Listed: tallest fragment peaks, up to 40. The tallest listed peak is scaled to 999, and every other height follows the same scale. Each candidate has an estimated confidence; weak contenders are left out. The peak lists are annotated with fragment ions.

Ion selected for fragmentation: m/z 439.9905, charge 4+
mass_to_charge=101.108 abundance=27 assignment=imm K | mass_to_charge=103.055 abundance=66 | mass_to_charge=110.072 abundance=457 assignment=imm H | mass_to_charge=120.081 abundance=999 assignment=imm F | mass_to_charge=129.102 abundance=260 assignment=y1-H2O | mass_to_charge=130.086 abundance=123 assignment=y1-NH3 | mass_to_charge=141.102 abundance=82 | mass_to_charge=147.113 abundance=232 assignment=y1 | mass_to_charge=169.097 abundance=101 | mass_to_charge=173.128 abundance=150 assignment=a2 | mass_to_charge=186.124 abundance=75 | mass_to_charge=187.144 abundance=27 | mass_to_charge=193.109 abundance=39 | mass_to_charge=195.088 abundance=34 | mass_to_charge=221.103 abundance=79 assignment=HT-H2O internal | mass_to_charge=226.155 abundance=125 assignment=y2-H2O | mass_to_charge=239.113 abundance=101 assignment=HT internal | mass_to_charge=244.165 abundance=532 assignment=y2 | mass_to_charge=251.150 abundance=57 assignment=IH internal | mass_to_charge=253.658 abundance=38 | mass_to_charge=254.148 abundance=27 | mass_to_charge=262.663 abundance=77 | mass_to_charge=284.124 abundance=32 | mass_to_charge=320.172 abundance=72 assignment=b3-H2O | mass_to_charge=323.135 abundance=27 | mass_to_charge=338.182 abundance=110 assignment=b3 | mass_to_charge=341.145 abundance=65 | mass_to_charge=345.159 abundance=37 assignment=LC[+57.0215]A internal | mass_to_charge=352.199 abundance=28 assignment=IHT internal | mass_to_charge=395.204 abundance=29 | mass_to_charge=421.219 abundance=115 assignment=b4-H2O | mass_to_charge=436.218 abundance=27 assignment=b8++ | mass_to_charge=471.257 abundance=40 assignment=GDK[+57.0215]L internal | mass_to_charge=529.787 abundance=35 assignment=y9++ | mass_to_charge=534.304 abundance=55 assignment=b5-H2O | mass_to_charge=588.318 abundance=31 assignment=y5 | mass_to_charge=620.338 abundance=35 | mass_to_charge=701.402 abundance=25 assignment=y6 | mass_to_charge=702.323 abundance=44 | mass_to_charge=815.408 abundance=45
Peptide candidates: {"SIHTLFGDK[+57.0215]LC[+57.0215]AIPK": "moderate, 65%", "SIHTLFGD[+57.0215]KLC[+57.0215]AIPK": "very low, 25%"}
Protein match: Albumin (Alb, P02770) | Location: 89-103

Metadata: Taxonomy: Rattus norvegicus. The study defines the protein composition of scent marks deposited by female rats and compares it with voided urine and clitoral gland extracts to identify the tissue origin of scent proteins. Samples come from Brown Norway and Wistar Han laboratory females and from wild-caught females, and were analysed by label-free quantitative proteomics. The sample: method: nanoLC-MS/MS, data-dependent acquisition, label-free. Enzyme used for proteolysis: trypsin.